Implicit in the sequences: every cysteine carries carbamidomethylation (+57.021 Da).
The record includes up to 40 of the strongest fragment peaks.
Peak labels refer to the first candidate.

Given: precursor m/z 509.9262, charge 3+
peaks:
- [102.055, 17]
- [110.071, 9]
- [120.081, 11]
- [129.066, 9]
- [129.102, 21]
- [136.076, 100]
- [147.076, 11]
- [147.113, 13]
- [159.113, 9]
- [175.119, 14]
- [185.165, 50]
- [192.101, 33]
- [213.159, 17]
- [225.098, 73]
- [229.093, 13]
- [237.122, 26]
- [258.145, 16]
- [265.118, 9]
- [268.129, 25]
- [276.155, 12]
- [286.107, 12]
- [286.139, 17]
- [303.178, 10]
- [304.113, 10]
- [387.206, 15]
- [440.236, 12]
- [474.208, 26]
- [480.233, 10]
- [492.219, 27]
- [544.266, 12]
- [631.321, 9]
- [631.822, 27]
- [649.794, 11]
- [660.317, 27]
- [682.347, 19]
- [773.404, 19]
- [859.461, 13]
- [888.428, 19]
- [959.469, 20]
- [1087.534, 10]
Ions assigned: 175.119 y1 +R; 303.178 y3 +AG; 440.236 y4 +H; 660.317 y6 +GY; 773.404 y7 +L; 387.206 y7^2; 888.428 y8 +D; 959.469 y9 +A; 480.233 y9^2; 1087.534 y11 +GA; 544.266 y11^2; 213.159 b2 +IV; 649.794 y13-NH3^2; 185.165 a2; 129.066 int. GA; 229.093 int. NN; 286.139 int. DLG; 110.071 imm. H; 136.076 imm. Y
Suggested sequence: IVNNGAADLGYHAGR
Est. probability: 0.99
Modified residues: none
Chemical formula: C65H102N22O21
Precursor error: -1.4 ppm
Neutral mass: 1526.757 Da
Order taken from the database: I1-V2, G5-A6, G10-Y11, A13-G14

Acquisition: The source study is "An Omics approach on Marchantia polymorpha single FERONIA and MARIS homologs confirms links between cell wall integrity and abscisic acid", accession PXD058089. Species sampled: Marchantia polymorpha. Experimental condition: run type: fraction series; material: thallus with rhizoids; pooled conditions: Tak-1, Tak-2, Mpfer-1, Mpmri-1; extract: strong cation exchange fractionation; fraction: SCX fraction 8. The protease here was trypsin. Instrument and fragmentation method: Q Exactive Plus, HCD.